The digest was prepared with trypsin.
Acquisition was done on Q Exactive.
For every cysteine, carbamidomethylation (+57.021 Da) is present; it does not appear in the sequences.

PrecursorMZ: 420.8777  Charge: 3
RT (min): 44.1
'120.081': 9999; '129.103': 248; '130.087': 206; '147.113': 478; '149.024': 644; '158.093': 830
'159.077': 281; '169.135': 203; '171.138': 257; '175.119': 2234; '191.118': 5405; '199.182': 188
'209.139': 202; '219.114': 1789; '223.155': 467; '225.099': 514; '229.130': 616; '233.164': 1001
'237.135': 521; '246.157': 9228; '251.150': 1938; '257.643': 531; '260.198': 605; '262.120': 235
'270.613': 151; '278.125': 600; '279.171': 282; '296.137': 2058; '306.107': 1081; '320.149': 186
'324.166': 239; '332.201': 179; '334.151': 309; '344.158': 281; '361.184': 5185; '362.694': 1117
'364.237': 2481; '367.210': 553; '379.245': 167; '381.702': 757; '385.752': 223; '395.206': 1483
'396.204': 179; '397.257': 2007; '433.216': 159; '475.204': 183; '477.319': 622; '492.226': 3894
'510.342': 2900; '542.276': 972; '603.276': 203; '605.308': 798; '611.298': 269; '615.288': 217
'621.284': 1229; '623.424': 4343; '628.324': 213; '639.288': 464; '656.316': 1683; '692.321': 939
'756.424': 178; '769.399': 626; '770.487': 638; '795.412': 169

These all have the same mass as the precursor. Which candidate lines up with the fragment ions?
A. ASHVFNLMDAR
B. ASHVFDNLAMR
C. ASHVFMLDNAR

Candidate A, ASHVFNLMDAR. For the b and y ions, the match counts are 11 for A, 5 for B and 6 for C.

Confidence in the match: 99%
Peak assignments: 120.081: imm. F; 246.157: y(2); 361.184: y(3); 492.226: y(4); 175.119: y(1); 296.137: b(3); 656.316: b(6); 395.206: b(4); 542.276: b(5); 158.093: y(1)-NH3; 605.308: y(5); 769.399: b(7); 229.130: y(2)-NH3; 278.125: b(3)-H2O; 367.210: a(4); 237.135: internal HV; 225.099: internal SH; 639.288: b(6)-NH3; 159.077: b(2); 344.158: y(3)-NH3; 324.166: internal SHV; 262.120: internal FN; 628.324: a(6); 209.139: internal HV-CO; 320.149: b(6)-NH3^2